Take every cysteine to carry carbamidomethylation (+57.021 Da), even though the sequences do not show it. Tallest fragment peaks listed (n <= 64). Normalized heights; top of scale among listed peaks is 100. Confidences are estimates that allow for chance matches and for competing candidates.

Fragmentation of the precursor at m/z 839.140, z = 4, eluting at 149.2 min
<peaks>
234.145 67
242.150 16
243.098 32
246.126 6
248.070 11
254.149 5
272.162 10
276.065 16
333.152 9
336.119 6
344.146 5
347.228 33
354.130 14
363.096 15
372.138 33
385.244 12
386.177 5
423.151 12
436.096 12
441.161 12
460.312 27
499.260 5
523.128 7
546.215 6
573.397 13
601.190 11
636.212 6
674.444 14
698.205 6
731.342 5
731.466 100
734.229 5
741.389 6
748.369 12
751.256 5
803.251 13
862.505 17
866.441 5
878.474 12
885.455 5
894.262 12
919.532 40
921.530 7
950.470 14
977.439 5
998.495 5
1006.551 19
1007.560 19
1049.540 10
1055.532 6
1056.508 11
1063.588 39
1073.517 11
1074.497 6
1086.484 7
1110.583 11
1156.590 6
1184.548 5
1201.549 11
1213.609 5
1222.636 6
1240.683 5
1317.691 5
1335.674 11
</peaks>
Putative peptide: [+42.0106]-EAESCDCLQGFQLTHSLGGGTGSGMGTLLISK
Probability correct: 40%
Neutral mass: 3352.531 Da
Ions assigned: 234.145 [y2+ +SK] | 347.228 [y3+ +I] | 460.312 [y4+ +L] | 573.397 [y5+ +L] | 674.444 [y6+ +T] | 731.466 [y7+ +G] | 862.505 [y8+ +M] | 919.532 [y9+ +G] | 1006.551 [y10+ +S] | 1063.588 [y11+ +G] | 243.098 [b2+ +[+42.0106]-EA] | 372.138 [b3+ +E] | 734.229 [b6+ +SCD] | 894.262 [b7+ +C] | 1317.691 [y15-H2O+] | 354.130 [b3-H2O+] | 441.161 [b4-H2O+] | 601.190 [b5-H2O+] | 344.146 [a3+] | 242.150 [internal LQ] | 248.070 [internal SC] | 254.149 [internal GTL-H2O] | 272.162 [internal GTL] | 276.065 [internal CD] | 333.152 [internal QGF] | 363.096 [internal SCD] | 385.244 [internal GTLL] | 436.096 [internal CDC] | 523.128 [internal SCDC] | 1007.560 [y10+ isotope]

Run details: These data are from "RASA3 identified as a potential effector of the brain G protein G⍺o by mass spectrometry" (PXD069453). The sample was obtained from Mus musculus. Recorded for this sample: material: whole brain lysate immunoprecipitate; treatment: anti-Gαo IP, GTPγS; dose: 100 µM nucleotide; extract: gel plug in-gel tryptic digest. Proteolysis was carried out with trypsin. Acquired on Q Exactive Plus.